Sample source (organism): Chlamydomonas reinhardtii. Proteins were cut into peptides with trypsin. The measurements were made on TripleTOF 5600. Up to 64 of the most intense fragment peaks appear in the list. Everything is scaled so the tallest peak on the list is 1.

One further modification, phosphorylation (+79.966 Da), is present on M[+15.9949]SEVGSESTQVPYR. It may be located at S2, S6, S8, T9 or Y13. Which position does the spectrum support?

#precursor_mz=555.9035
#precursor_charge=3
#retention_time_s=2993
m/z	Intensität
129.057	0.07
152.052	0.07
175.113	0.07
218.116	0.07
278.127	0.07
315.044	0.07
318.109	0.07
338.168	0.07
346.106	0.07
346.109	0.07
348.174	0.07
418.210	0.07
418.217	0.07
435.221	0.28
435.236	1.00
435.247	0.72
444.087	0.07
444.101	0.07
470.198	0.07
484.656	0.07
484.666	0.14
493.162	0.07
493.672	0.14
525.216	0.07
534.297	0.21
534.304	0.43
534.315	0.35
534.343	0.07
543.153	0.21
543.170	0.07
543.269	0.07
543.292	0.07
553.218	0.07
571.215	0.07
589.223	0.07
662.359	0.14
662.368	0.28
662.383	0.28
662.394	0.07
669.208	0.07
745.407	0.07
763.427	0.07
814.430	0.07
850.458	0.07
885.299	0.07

M[+15.9949]S[+79.9663]EVGSESTQVPYR, with S2 as the site. Modification at S2 explains b2 at 315.044, b3 at 444.087 and b4 at 543.153; modification at S6 does not. A modification at S2 accounts for b2 at 315.044, b3 at 444.087 and b4 at 543.153, whereas one at S8 does not. The ions b2 at 315.044, b3 at 444.087 and b4 at 543.153 fit S2 and not T9.

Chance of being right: 95%
Assigned peaks: b2 at 315.04, b3-H3PO4 at 346.11, y3-NH3 at 418.21, y3 at 435.24, b3 at 444.09, y4 at 534.30, b4 at 543.15, b6-H3PO4 at 589.22, y5 at 662.36, b6-H2O at 669.21, y6-H2O at 745.41, y7 at 850.46